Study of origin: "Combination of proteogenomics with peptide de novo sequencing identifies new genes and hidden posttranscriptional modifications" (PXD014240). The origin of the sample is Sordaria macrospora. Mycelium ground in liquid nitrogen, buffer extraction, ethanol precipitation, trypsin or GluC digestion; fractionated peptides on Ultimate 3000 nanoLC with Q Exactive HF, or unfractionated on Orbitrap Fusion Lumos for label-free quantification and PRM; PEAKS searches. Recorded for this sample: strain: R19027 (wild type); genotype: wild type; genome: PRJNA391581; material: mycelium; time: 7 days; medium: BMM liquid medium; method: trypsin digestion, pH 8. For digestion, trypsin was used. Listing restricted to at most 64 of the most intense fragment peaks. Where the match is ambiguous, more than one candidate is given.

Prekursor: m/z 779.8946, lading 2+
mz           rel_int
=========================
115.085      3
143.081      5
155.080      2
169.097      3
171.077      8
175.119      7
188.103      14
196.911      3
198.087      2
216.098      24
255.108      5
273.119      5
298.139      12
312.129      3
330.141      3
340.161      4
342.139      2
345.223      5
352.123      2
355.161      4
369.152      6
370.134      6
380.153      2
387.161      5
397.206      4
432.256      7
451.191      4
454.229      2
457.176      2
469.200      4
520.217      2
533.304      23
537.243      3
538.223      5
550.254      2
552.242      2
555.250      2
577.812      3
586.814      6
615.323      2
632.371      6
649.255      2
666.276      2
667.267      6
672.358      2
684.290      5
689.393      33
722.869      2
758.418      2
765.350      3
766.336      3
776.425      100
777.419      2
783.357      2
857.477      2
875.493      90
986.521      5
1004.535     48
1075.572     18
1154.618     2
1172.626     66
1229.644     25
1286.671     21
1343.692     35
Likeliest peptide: NTGGGPAEVSGVTSGIR
Posterior probability: 0.99
Elemental formula: C63H107N21O25
Calculated mass: 1557.7747 Da
Backbone bonds with an ion: 15 of 16
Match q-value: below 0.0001
From protein: Ysc84 actin-binding domain-containing protein (SMACR_08560, A0A8S9A4L9)
Protein positions: 590-606
Protein's organism: Sordaria macrospora
Measured neutral mass: 1557.775 Da
Residues the ladder does not order: G15-I16
Assigned peaks:
155.08  int. GP
169.10  int. PA
175.12  y1
188.10  a2
198.09  b2-H2O
216.10  b2
255.11  b3-H2O
273.12  b3
298.14  int. PAE
312.13  b4-H2O
330.14  b4
345.22  y3
355.16  int. GPAE
369.15  b5-H2O
370.13  b5-NH3
387.16  b5
397.21  int. PAEV
432.26  y4
533.30  y5
537.24  b7-H2O
538.22  b7-NH3
555.25  b7
577.81  y12-H2O++
586.81  y12++
615.32  y13++
632.37  y6
666.28  b8-H2O
667.27  b8-NH3
684.29  b8
689.39  y7
722.87  y16++
758.42  y8-H2O
765.35  b9-H2O
766.34  b9-NH3
776.43  y8
783.36  b9
857.48  y9-H2O
875.49  y9
986.52  y10-H2O
1004.54  y10
1075.57  y11
1154.62  y12-H2O
1172.63  y12
1229.64  y13
1286.67  y14
1343.69  y15